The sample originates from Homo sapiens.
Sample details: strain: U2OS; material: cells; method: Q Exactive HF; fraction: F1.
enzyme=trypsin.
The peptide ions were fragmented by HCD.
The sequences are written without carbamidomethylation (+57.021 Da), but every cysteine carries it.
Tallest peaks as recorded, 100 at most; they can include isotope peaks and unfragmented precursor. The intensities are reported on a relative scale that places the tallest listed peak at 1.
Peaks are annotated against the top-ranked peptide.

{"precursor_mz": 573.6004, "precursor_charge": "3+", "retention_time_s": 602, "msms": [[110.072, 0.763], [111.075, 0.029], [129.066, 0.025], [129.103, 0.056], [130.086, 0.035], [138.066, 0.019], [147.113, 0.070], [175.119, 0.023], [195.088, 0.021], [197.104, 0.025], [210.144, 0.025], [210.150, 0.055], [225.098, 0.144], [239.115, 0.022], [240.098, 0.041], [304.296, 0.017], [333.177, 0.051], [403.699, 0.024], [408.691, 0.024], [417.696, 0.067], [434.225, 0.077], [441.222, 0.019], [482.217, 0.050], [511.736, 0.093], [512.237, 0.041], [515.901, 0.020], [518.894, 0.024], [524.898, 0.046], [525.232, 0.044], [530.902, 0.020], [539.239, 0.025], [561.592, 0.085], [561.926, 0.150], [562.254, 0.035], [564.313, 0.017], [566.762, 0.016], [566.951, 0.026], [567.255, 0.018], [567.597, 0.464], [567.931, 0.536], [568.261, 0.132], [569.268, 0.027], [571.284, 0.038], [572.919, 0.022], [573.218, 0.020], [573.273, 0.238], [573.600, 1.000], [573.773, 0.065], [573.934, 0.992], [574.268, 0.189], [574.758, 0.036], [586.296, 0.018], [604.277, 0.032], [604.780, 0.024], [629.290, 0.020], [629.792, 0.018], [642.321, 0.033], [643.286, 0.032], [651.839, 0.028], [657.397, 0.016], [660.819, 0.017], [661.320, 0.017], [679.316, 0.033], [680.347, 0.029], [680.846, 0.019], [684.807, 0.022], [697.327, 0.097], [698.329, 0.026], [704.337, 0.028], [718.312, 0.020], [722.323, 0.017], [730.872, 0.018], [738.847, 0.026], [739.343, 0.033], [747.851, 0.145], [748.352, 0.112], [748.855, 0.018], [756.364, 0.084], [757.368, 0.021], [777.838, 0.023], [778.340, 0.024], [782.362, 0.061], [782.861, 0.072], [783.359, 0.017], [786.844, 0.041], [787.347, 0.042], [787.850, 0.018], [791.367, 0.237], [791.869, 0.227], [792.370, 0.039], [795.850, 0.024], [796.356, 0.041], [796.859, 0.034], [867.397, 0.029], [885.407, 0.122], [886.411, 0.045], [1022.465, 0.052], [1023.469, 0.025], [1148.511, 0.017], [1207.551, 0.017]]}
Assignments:
147.11 → y1
333.18 → y3
434.23 → y4
571.28 → y5
642.32 → y6
756.36 → y7
885.41 → y8
1022.47 → y9
511.74 → y9^2
1207.55 → y11
604.28 → y11^2
660.82 → y12^2
704.34 → y13^2
747.85 → y14^2
791.37 → y15^2
225.10 → b2
697.33 → b7
417.70 → b8^2
482.22 → b9^2
539.24 → b10^2
1148.51 → b11
643.29 → b12^2
722.32 → b14^2
786.84 → b15^2
129.10 → y1-H2O
130.09 → y1-NH3
739.34 → y7-NH3
867.40 → y8-H2O
566.76 → y10-H2O^2
567.26 → y10-NH3^2
738.85 → y14-H2O^2
782.36 → y15-H2O^2
782.86 → y15-NH3^2
679.32 → b7-H2O
408.69 → b8-H2O^2
684.81 → b13-H2O^2
777.84 → b15-H2O^2
197.10 → a2
567.60 → precursor-H2O^3
567.93 → precursor-NH3^3
573.60 → precursor^3
239.12 → internal-HT
110.07 → H immonium
111.08 → H immonium isotope
512.24 → y9^2 isotope
568.26 → precursor-NH3^3 isotope
573.93 → precursor^3 isotope
574.27 → precursor^3 2nd isotope
604.78 → y11^2 isotope
661.32 → y12^2 isotope
698.33 → b7 isotope
748.35 → y14^2 isotope
748.86 → y14^2 2nd isotope
757.37 → y7 isotope
778.34 → b15-H2O^2 isotope
783.36 → y15-NH3^2 isotope
787.35 → b15^2 isotope
787.85 → b15^2 2nd isotope
791.87 → y15^2 isotope
792.37 → y15^2 2nd isotope
886.41 → y8 isotope
1023.47 → y9 isotope
Proposed peptides:
1. HSSSLGQHENAHTGEK (0.99)
Formula: C69H107N25O27
Theoretical neutral mass: 1717.7768 Da
Precursor mass error: +1.5 ppm
Cleavages seen: 14 of 15
Protein's organism: Homo sapiens
Observed mass: 1717.779 Da
Order taken from the database: G6-Q7